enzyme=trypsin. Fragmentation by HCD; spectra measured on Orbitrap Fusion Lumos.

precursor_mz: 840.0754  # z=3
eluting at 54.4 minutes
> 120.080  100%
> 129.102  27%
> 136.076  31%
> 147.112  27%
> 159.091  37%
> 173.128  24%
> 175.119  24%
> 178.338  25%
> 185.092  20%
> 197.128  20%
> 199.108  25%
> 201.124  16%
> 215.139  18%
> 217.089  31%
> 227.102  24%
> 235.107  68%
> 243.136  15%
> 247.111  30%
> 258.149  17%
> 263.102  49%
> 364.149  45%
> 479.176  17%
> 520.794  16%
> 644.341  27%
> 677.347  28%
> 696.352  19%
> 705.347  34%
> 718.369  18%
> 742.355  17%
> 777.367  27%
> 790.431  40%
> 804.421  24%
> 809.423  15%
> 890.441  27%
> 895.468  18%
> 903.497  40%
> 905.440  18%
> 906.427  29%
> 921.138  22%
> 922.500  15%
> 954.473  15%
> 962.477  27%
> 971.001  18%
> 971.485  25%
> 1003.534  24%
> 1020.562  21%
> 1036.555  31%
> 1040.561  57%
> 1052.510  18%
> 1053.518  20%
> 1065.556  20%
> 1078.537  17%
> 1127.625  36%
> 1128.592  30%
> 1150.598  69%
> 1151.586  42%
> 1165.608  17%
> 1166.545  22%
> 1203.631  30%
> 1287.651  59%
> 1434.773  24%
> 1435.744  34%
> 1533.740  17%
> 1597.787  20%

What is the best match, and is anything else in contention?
{"FDTDVELTYFHNGGILNYMIR": "99%"}

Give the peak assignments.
[(175.119, "y1 +R"), (696.352, "y5"), (809.423, "y6 +L"), (922.500, "y7 +I"), (1036.555, "y9 +GG"), (1150.598, "y10 +N"), (1287.651, "y11 +H"), (644.341, "y11²⁺"), (1597.787, "y13 +YF"), (971.001, "y16²⁺ +ELT"), (263.102, "b2 +FD"), (364.149, "b3 +T"), (479.176, "b4 +D"), (962.477, "y16-NH3²⁺"), (235.107, "a2"), (120.080, "immonium F"), (136.076, "immonium Y")]

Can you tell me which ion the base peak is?
The ion at m/z 120.080 is immonium F, corresponding to the immonium ion of phenylalanine.

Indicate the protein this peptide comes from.
Cytoplasmic aconitate hydratase (Aco1, P28271), residues 865 to 885.

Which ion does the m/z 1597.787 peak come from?
Ion: y13. m/z: 1597.787. Corresponds to the last 13 residues (YFHNGGILNYMIR), charge 1+.